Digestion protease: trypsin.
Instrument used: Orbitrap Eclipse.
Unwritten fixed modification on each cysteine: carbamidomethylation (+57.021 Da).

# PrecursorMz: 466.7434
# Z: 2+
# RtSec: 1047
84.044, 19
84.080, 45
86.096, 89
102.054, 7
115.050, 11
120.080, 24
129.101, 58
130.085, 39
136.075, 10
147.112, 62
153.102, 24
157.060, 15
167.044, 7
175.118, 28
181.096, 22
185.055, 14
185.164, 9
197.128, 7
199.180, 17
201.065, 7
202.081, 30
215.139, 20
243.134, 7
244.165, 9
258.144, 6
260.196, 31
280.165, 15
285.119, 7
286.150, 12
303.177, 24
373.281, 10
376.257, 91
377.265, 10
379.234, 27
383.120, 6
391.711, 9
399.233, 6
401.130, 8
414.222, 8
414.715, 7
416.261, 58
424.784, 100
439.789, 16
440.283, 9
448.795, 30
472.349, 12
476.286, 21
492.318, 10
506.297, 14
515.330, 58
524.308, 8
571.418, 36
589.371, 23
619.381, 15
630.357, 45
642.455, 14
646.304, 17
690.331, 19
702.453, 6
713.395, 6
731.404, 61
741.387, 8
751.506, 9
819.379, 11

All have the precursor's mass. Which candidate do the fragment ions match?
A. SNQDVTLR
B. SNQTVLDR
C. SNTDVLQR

Answer: C

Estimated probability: 99%
Peak assignments:
  86.096 immonium L/I
  731.404 y6
  515.330 y4
  416.261 y3
  630.357 y5
  202.081 b2
  175.118 y1
  303.177 y2
  84.044 immonium Q-17
  185.055 b2-17
  286.150 y2-17
  414.222 y7-18^2+
  401.130 b4-17
  414.715 y7-17^2+
  285.119 b3-18
  713.395 y6-18
  399.233 y3-17